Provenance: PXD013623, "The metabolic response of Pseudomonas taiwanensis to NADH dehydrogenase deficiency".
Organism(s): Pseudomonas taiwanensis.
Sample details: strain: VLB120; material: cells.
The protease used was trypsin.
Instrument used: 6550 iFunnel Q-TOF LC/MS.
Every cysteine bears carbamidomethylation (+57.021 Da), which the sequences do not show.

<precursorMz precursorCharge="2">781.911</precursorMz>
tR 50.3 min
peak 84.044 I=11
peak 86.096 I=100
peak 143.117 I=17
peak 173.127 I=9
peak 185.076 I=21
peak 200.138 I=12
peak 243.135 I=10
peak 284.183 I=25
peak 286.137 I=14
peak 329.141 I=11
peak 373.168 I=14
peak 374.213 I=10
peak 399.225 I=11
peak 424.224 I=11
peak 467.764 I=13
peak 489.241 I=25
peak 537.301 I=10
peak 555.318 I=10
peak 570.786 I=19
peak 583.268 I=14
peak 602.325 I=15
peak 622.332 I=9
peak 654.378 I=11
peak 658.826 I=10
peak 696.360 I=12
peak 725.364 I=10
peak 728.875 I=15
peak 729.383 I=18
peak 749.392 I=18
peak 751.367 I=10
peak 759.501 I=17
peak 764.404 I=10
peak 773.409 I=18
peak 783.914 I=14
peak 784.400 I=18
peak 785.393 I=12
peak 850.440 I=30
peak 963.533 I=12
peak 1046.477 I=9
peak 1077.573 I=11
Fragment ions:
y3 374.213
y4 489.241
y5 602.325
y6 749.392
y7 850.440
y8 963.533
y9 1077.573
y13²⁺ 725.364
b4 399.225
b6-NH3 583.268
b7-NH3 696.360
a2 143.117
parent-NH3²⁺ 773.409
internal GID 286.137
internal GIDS 373.168
imm. Q-NH3 84.044
imm. L/I 86.096
Best hit: IGIDSNLTFLDAQR (confidence 99%)
Formula: C68H111N19O23 | Backbone bonds with an ion: 9 of 13 | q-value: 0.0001 | Order not fixed by the main ion series: G2-D4, A12-R14